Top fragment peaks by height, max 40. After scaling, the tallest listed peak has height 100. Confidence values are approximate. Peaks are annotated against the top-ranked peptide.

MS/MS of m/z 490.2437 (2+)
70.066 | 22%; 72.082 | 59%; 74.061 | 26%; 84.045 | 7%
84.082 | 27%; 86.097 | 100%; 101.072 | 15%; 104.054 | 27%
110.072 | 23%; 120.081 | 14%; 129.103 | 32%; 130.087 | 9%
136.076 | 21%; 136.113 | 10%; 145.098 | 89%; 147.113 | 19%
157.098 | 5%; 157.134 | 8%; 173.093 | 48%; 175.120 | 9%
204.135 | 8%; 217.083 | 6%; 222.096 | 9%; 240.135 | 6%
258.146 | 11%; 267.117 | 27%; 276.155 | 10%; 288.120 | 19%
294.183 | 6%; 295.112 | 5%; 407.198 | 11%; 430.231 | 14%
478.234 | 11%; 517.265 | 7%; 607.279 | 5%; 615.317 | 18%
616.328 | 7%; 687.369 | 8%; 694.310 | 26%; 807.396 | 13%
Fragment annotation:
| m/z | ion |
|---|---|
| 147.11 | y1 +K |
| 276.16 | y2 +E |
| 407.20 | y3 +M |
| 478.23 | y4 +A |
| 607.28 | y5 +E |
| 694.31 | y6 +S |
| 807.40 | y7 +I |
| 173.09 | b2 +TA |
| 129.10 | y1-H2O |
| 130.09 | y1-NH3 |
| 258.15 | y2-H2O |
| 74.06 | a1 |
| 145.10 | a2 |
| 217.08 | int(SE) |
| 288.12 | int(SEA) |
| 84.05 | imm(E-H2O) |
| 84.08 | imm(K-NH3) |
| 86.10 | imm(L/I) |
| 104.05 | imm(M) |
Best candidate: TAISEAMEK
Reliability: near certain
Mods: none | Calculated monoisotopic mass: 978.4692 Da | Error: +3.7 ppm | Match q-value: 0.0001 | Source protein: Pyruvate:ferredoxin (Flavodoxin) oxidoreductase (nifJ, Q1Q552) | Taxon: Kuenenia stuttgartiensis | Measured neutral mass: 978.473 Da | Residues whose order the peaks leave open: T1-A2
Further peaks fit a co-eluting peptide: MYAVSPEGK, 2+, precursor 491.24. Ions: y2 204.14, b2 295.11, y4 430.23, y5 517.27, y6 616.33, y7 687.37

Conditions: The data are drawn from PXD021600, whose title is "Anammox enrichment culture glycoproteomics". The study covers Candidatus Kuenenia stuttgartensis and Candidatus Brocadia sapporoensis. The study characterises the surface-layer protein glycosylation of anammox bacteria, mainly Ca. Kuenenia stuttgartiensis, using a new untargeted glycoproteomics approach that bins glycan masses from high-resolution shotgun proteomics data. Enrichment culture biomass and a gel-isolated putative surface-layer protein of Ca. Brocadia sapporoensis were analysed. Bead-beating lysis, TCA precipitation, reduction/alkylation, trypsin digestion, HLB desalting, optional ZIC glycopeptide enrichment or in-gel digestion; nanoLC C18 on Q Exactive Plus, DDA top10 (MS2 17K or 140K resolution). Recorded for this sample: material: enrichment culture biomass. Digestion enzyme: trypsin. The fragmentation method was HCD.